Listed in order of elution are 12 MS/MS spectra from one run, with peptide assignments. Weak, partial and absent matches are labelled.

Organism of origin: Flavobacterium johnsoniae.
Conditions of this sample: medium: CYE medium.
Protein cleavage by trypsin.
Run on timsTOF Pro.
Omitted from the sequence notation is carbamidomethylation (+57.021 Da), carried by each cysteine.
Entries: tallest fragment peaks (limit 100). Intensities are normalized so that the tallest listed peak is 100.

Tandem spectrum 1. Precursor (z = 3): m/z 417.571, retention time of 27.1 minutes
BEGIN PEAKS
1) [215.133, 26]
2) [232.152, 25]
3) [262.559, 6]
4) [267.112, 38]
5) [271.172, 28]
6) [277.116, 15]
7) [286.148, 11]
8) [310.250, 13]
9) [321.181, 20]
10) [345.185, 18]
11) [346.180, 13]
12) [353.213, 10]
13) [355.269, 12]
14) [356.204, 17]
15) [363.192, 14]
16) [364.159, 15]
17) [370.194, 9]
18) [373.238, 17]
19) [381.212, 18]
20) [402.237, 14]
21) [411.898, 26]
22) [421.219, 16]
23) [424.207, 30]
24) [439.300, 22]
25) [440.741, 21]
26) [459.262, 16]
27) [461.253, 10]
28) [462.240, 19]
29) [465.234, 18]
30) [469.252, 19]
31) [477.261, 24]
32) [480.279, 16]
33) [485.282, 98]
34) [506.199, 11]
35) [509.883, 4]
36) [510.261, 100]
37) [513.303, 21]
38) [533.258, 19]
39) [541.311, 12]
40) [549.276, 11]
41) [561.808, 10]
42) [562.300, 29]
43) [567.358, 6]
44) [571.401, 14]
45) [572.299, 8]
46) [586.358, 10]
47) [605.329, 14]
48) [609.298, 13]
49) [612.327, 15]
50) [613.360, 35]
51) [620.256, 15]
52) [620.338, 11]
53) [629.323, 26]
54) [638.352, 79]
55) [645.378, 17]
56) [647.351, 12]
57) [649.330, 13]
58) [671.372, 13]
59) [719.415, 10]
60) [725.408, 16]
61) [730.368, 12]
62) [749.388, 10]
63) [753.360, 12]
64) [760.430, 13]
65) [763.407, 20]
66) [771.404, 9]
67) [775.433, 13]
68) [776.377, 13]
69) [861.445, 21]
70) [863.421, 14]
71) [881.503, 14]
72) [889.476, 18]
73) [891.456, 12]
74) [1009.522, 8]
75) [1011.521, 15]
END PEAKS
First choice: KIELEKFESK
Conf.: 99%
Could also be: none
Theoretical neutral mass: 1249.6918 Da
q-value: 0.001
Protein: MutS domain V (SAMN05444388_12131, A0A1M5VZC1)
Measured neutral mass: 1249.691 Da
Stretches of unproven order: L4-E5, E8-K10
Annotation: [(510.26, "y4"), (638.35, "y5"), (613.36, "b5"), (411.90, "parent-NH3 3+"), (440.74, "y7 2+"), (363.19, "y3"), (620.34, "y5-H2O"), (353.21, "b3-H2O"), (561.81, "y9 2+"), (749.39, "y6-H2O"), (1009.52, "y8")]

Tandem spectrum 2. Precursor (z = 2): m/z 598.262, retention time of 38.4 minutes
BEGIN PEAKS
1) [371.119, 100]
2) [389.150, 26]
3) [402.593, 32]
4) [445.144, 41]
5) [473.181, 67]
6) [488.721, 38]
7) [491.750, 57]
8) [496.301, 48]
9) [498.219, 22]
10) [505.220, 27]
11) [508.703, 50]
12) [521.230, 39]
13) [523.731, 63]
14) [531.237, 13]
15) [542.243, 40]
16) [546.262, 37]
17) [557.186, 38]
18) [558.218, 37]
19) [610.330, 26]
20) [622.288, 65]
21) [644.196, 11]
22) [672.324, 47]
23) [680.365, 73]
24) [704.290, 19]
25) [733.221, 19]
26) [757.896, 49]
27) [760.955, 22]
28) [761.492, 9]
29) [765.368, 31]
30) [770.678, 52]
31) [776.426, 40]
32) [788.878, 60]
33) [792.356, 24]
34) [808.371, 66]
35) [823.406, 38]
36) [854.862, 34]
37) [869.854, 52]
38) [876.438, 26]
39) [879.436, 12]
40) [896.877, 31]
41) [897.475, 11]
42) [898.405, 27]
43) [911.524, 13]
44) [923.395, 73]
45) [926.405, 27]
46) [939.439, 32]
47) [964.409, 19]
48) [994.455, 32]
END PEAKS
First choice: SNADWGNFER
Conf.: 90%
Could also be: none
Theoretical neutral mass: 1194.5054 Da
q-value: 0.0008
Protein: Starch-binding associating with outer membrane (SAMN05444388_101373, A0A1M5GES7)
Measured neutral mass: 1194.509 Da
Stretches of unproven order: S1-N2, G6-R10
Annotation: [(371.12, "b4-NH3"), (923.40, "y7"), (473.18, "internal DWGN"), (808.37, "y6"), (622.29, "y5"), (488.72, "y8-H2O 2+"), (994.46, "y8"), (505.22, "internal WGNF")]

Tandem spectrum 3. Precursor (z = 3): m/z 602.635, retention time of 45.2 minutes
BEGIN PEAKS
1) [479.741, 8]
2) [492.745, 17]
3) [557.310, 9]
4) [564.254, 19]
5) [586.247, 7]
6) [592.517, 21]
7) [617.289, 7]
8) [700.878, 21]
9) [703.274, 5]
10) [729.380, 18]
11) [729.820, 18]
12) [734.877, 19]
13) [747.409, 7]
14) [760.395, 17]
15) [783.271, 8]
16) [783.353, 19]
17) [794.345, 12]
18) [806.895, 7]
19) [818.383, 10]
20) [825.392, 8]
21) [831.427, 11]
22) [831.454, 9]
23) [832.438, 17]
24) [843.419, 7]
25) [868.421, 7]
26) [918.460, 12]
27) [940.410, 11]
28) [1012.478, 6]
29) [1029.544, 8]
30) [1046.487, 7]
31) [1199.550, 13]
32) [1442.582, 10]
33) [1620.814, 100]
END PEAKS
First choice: ANYGRPGTASAWENAIK
Conf.: 90%
Could also be: none
Theoretical neutral mass: 1804.8856 Da
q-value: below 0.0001
Protein: Formiminoglutamase (SAMN05444388_10242, A0A1M5ICE9)
Measured neutral mass: 1804.883 Da
Stretches of unproven order: A1-N2, R5-A9, W12-K17
Annotation: [(1620.81, "y15"), (700.88, "y13 2+"), (729.38, "y14 2+"), (729.82, "b14-NH3 2+"), (760.40, "y6"), (918.46, "y8"), (831.43, "y7"), (1046.49, "b11")]

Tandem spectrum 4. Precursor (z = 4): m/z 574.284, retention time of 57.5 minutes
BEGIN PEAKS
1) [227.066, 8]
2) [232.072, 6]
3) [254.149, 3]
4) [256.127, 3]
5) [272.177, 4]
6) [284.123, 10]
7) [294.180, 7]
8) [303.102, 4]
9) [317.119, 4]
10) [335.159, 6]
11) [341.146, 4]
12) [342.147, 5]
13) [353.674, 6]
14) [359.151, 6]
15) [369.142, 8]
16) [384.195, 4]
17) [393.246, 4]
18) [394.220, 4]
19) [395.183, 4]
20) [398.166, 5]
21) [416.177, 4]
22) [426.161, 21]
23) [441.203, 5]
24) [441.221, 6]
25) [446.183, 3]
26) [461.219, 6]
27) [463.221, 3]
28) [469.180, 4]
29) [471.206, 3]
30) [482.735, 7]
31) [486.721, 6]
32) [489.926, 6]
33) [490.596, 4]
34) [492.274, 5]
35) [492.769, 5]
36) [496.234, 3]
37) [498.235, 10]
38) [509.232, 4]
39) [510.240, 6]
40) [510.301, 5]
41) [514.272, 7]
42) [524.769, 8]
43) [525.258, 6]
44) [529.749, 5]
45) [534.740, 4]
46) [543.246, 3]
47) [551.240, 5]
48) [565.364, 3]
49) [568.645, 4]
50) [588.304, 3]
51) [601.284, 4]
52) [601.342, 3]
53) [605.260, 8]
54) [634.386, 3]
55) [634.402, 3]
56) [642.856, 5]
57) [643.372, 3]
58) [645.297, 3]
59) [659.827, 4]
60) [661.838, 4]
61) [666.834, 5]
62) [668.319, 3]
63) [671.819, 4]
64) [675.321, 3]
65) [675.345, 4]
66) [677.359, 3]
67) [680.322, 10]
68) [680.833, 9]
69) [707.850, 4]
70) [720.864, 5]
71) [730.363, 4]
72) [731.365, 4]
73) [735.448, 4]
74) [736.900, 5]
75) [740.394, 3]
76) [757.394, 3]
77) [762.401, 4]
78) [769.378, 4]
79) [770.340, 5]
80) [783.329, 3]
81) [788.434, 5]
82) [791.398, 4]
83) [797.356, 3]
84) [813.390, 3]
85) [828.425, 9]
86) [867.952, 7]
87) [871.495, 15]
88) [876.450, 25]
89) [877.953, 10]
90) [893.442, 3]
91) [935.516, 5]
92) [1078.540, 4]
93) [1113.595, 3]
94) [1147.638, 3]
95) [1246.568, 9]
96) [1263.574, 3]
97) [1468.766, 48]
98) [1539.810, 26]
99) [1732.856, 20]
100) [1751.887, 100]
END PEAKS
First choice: EDAAGVPDAPSHFQHTAGLVFK
Conf.: 90%
Could also be: none
Theoretical neutral mass: 2293.1127 Da
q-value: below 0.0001
Protein: Cell envelope biogenesis protein OmpA (BKM63_04650, A0A1J7CPQ2)
Measured neutral mass: 2293.107 Da
Stretches of unproven order: E1-V6, P7-D8, P10-S11, F13-H15, A17-L19, F21-K22
Annotation: [(1751.89, "y16"), (1468.77, "y13"), (1539.81, "y14"), (876.45, "y16 2+"), (426.16, "b5-H2O"), (284.12, "internal PDA"), (227.07, "b2-H2O"), (369.14, "b4-H2O"), (294.18, "y2"), (492.27, "y9-NH3 2+"), (642.86, "y11 2+"), (735.45, "y7"), (393.25, "y3"), (634.39, "y6"), (254.15, "internal GVP"), (256.13, "internal APS"), (543.25, "b6"), (677.36, "y12-H2O 2+"), (1147.64, "y10")]

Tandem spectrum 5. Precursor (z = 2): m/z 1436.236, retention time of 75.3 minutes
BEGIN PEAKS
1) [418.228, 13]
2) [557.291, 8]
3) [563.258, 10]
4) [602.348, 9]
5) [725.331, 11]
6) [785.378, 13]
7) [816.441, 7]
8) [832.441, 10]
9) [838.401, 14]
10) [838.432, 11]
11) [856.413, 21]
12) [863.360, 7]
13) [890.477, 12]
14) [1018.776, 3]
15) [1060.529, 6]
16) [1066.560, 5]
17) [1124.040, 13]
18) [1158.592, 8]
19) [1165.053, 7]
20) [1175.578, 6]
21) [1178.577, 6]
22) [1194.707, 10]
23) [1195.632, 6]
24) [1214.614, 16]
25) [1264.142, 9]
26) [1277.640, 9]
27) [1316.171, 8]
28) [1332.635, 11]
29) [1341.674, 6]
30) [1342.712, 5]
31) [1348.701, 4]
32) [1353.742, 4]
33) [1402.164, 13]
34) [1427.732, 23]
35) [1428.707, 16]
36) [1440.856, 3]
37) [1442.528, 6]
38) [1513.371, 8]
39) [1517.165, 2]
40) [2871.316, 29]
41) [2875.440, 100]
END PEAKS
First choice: DQTVLNNAPLQFGQAVGTGAGETALGDVK
Conf.: 90%
Could also be: none
Theoretical neutral mass: 2870.4410 Da
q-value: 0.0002
Protein: TonB-linked outer membrane protein, SusC/RagA family (SAMN05444388_102529, A0A1M5JH18)
Measured neutral mass: 2870.457 Da
Stretches of unproven order: D1-T3, P9-L10, Q11-F12, G13-V16, G17-G21, E22-T23, A24-L25, G26-K29
Annotation: [(1427.73, "parent-NH3 2+"), (856.41, "b8"), (1214.61, "y25 2+"), (838.40, "b8-H2O"), (785.38, "b7"), (418.23, "y4"), (832.44, "y8"), (602.35, "y6"), (1264.14, "y26 2+"), (557.29, "b5"), (1175.58, "y13"), (1341.67, "b12"), (1066.56, "b10")]

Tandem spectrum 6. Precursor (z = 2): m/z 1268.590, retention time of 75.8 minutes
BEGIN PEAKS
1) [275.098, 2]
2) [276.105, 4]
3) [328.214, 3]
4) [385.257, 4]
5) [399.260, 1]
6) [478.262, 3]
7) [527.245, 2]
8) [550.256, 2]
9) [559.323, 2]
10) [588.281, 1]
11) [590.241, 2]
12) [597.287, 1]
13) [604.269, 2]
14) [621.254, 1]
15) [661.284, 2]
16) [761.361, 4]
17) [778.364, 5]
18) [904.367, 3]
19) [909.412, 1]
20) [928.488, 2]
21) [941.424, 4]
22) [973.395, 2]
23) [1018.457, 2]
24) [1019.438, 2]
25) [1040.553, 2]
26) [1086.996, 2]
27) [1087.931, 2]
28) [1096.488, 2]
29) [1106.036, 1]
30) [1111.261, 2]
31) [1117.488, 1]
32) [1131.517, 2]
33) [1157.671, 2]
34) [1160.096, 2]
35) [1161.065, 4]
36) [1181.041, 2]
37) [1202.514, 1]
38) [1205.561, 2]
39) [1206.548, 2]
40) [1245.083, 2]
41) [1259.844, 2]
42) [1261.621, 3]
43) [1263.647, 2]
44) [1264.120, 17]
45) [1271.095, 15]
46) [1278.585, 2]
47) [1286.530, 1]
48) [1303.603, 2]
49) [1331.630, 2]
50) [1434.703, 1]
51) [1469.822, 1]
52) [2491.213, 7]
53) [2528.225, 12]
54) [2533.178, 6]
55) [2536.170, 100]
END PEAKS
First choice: IGDEYTVYYTSILNDDDSSPLR
Conf.: 90%
Could also be: none
Theoretical neutral mass: 2535.1653 Da
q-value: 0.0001
Measured neutral mass: 2535.165 Da
Stretches of unproven order: I1-V7, Y9-T10, S11-I12, N14-D17, P20-R22
Annotation: [(2536.17, "parent"), (778.36, "b7"), (385.26, "y3"), (941.42, "b8"), (661.28, "b6-H2O"), (1131.52, "y10"), (559.32, "y5"), (1331.63, "y12"), (1018.46, "y9")]

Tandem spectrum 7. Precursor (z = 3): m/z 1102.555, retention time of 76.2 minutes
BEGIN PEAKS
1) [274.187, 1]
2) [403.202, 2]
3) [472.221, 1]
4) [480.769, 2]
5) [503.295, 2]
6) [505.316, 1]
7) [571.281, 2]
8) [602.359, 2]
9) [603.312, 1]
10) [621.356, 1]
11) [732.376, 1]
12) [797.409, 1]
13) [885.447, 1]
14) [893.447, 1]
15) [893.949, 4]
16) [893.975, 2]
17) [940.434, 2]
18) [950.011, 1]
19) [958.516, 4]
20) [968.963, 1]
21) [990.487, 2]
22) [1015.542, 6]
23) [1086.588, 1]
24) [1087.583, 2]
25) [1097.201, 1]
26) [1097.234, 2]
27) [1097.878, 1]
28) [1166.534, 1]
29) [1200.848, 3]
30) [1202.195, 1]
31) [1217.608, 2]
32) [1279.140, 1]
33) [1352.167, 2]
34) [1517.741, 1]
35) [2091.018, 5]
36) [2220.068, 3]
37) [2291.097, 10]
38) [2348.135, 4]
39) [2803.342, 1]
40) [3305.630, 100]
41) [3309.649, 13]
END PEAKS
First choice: IGMTSIFDENGKNIPCTVIEAGPCVVTQVR
Conf.: 90%
Could also be: none
Theoretical neutral mass: 3304.6254 Da
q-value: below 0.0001
Protein: Large ribosomal subunit protein uL3 (rplC, A5FMY1)
Measured neutral mass: 3304.643 Da
Stretches of unproven order: I1-T4, S5-I6, F7-N13, P15-I19, P23-V25, T27-Q28, V29-R30
Annotation: [(3305.63, "parent"), (2291.10, "b21"), (1015.54, "y9"), (2091.02, "b19"), (2348.14, "b22"), (958.52, "y8"), (2220.07, "b20"), (403.20, "b4"), (602.36, "y5"), (1352.17, "y24 2+"), (503.30, "y4"), (274.19, "y2"), (893.45, "y16 2+"), (2803.34, "b26"), (603.31, "b6"), (1086.59, "y10"), (472.22, "b5-H2O"), (732.38, "b7-H2O"), (950.01, "y17 2+")]

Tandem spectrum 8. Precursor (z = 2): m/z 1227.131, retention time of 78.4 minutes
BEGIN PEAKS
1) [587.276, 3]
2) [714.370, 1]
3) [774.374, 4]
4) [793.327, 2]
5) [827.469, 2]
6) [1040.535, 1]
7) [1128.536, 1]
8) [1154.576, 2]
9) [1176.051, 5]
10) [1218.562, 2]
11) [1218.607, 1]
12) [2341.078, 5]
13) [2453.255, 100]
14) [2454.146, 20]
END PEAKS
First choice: KEAGVTAGLPDYINGWGFMVVTK
Conf.: 60%
Could also be: none
Measured neutral mass: 2452.247 Da
Annotation: [(2453.26, "parent"), (827.47, "b9"), (1154.58, "y22-NH3 2+"), (714.37, "b8"), (1218.61, "parent-NH3 2+")]

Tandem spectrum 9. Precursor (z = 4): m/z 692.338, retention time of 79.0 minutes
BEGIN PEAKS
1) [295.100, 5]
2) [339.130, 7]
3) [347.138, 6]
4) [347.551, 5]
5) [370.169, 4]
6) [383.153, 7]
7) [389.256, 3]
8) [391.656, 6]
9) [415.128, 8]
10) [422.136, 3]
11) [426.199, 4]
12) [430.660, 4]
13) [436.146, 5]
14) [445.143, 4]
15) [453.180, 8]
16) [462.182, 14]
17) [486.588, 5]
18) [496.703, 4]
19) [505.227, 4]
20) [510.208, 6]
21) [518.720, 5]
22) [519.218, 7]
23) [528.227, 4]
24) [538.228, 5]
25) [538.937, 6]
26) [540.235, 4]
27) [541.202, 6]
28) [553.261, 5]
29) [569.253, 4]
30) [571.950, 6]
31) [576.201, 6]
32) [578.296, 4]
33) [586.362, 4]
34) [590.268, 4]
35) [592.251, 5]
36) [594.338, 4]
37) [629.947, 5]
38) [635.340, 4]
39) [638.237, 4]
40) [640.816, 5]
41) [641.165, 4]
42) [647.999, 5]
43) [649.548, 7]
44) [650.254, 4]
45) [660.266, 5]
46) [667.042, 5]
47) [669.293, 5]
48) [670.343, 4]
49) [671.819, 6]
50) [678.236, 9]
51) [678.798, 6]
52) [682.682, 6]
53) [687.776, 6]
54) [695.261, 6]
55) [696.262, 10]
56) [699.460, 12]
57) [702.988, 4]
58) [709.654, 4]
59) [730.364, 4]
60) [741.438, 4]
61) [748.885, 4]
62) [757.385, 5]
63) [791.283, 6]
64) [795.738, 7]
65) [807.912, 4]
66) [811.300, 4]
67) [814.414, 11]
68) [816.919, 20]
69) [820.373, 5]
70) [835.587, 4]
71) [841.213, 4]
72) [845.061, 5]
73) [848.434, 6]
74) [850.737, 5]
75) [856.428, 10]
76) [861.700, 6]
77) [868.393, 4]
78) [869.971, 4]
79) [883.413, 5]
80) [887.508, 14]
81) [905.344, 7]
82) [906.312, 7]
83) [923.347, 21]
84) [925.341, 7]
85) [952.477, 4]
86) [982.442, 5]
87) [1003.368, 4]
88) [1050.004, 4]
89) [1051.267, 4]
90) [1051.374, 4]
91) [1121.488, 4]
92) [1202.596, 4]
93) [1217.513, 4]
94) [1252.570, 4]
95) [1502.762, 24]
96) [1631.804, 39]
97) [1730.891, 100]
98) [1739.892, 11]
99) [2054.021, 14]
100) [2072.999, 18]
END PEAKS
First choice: NSYDNTNNIVESFLNWDKTLGGHK
Conf.: 90%
Could also be: none
Theoretical neutral mass: 2765.3045 Da
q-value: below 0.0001
Protein: SusC-like TonB-dependent receptor (Fjoh_3127, A5FF77)
Measured neutral mass: 2765.323 Da
Stretches of unproven order: N1-T6, S12-L14, N15-K24
Annotation: [(1730.89, "y15"), (1631.80, "y14"), (1502.76, "y13"), (923.35, "b8"), (2054.02, "y18-H2O"), (678.24, "b6-NH3"), (906.31, "b8-NH3"), (905.34, "b8-H2O"), (695.26, "b6"), (347.14, "b3-H2O"), (576.20, "b5-H2O"), (791.28, "b7-H2O"), (807.91, "y14-NH3 2+"), (578.30, "y10 2+"), (594.34, "y6-H2O")]

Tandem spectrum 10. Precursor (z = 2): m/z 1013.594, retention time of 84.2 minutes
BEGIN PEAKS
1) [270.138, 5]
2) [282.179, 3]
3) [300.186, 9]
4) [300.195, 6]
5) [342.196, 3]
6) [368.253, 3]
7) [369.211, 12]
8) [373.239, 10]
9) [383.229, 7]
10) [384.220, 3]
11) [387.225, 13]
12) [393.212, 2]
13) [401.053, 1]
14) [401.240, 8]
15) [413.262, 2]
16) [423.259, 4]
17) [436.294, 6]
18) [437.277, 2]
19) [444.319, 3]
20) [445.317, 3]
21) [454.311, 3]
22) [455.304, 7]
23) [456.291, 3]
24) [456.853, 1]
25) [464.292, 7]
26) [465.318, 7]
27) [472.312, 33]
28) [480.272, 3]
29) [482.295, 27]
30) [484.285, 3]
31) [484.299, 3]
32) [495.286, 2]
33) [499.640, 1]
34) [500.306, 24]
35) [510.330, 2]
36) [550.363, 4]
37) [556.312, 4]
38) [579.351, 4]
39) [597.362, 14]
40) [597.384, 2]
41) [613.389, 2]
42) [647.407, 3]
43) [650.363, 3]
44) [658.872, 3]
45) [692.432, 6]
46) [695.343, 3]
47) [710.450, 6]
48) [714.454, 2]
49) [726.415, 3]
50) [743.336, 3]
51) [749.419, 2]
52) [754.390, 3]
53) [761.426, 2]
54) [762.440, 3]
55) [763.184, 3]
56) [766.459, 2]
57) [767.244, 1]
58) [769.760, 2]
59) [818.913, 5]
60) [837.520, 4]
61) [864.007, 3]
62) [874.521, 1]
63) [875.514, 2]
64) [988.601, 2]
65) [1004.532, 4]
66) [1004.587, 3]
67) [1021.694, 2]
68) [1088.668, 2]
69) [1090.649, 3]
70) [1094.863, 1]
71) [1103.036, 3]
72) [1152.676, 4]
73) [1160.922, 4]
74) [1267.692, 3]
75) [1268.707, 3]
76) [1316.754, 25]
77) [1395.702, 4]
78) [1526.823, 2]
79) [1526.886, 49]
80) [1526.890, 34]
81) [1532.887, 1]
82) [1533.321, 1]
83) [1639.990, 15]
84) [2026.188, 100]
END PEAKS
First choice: VLSSLPLPMTIITSEAIIK
Conf.: 99%
Could also be: none
Theoretical neutral mass: 2025.1796 Da
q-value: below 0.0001
Protein: TonB-dependent receptor (Fjoh_0249, A5FND5)
Measured neutral mass: 2025.173 Da
Stretches of unproven order: V1-S3, P8-M9, T10-I11, T13-E15, A16-K19
Annotation: [(2026.19, "parent"), (1526.89, "y14"), (472.31, "a5"), (482.30, "b5-H2O"), (1316.75, "y12"), (500.31, "b5"), (1639.99, "y15"), (597.36, "b6"), (387.23, "b4"), (369.21, "b4-H2O"), (401.24, "internal LSSL"), (692.43, "b7-H2O"), (300.20, "b3"), (710.45, "b7"), (1152.68, "b11"), (579.35, "b6-H2O"), (658.87, "y12 2+"), (650.36, "y12-NH3 2+"), (864.01, "y16 2+"), (444.32, "y4"), (282.18, "b3-H2O"), (1004.59, "parent-H2O 2+"), (761.43, "y7"), (1088.67, "y10"), (874.52, "y8")]

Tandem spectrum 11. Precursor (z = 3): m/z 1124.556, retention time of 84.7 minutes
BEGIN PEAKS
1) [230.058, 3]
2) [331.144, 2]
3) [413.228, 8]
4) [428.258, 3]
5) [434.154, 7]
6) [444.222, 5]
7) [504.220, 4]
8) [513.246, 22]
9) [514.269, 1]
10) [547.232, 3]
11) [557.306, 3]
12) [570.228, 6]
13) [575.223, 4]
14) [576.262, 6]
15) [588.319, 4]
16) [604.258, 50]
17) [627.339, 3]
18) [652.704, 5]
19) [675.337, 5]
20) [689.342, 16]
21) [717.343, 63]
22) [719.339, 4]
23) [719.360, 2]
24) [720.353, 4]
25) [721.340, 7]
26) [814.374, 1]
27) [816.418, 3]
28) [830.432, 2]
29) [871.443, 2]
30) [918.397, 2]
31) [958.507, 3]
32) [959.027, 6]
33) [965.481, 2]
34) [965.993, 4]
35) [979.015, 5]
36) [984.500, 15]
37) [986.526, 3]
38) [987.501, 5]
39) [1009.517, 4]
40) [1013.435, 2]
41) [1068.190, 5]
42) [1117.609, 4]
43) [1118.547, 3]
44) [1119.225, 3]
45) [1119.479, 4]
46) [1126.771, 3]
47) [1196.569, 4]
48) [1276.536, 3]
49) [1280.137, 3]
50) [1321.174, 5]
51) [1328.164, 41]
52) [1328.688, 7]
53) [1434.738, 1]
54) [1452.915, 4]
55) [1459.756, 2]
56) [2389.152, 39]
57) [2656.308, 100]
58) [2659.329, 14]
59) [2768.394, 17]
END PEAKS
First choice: GICCLIPGIPGMSENIEAISIVDNYLEHTR
Conf.: 60%
Could also be: none
Measured neutral mass: 3370.646 Da
Annotation: [(717.34, "b6"), (604.26, "b5"), (1328.16, "y24 2+"), (2768.39, "y25"), (984.50, "b9"), (413.23, "y3"), (434.15, "internal ICC"), (576.26, "a5"), (1118.55, "parent-H2O 3+"), (331.14, "b3"), (1459.76, "y12")]

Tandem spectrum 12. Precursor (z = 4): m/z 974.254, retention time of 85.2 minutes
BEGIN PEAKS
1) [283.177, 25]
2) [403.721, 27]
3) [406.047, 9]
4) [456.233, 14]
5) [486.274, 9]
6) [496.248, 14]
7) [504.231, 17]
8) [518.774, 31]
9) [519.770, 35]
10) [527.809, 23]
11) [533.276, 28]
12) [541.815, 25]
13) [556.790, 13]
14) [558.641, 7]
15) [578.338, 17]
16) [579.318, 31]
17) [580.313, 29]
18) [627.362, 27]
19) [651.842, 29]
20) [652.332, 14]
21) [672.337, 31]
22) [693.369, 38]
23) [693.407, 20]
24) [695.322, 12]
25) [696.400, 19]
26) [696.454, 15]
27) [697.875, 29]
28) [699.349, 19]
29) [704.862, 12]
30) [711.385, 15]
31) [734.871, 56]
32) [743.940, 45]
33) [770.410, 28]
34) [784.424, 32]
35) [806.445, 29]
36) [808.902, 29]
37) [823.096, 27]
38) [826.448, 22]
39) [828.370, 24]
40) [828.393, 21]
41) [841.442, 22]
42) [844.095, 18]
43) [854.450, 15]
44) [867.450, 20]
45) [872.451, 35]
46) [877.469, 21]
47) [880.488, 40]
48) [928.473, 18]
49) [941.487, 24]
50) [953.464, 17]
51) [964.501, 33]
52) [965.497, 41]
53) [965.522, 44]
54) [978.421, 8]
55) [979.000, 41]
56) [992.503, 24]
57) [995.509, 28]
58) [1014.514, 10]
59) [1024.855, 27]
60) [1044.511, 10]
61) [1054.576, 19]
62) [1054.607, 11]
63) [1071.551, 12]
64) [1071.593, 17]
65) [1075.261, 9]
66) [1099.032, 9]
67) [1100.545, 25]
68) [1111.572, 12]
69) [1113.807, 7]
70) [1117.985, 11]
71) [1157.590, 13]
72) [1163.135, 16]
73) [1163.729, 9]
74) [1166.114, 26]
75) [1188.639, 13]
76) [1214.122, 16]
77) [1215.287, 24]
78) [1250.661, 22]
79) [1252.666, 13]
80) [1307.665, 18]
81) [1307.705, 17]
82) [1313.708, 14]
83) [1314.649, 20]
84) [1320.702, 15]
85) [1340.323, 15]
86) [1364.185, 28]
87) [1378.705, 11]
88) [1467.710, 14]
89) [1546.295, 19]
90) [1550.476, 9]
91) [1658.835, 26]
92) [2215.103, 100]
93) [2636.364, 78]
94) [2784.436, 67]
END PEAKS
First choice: GGKDDQNLILLDNAVLYNPQHFLGFFSAINPYTAK
Conf.: 90%
Could also be: none
Theoretical neutral mass: 3892.9788 Da
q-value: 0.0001
Protein: TonB-dependent Receptor Plug Domain (SAMN05444388_101504, A0A1M5GPF1)
Measured neutral mass: 3892.987 Da
Stretches of unproven order: G1-L8, D12-A14, V15-L16, Y17-N18, P19-G24, P31-K35
Annotation: [(2215.10, "y19"), (2636.36, "b24"), (979.00, "b18 2+"), (693.37, "y6"), (964.50, "y9"), (579.32, "y5"), (518.77, "b10-H2O 2+"), (806.45, "y7"), (1364.19, "y24 2+"), (403.72, "y7 2+"), (941.49, "b9"), (828.39, "b8"), (877.47, "y8"), (928.47, "b25 3+"), (1214.12, "y21 2+"), (1111.57, "y10"), (1378.71, "b13-H2O"), (1099.03, "y19-H2O 2+")]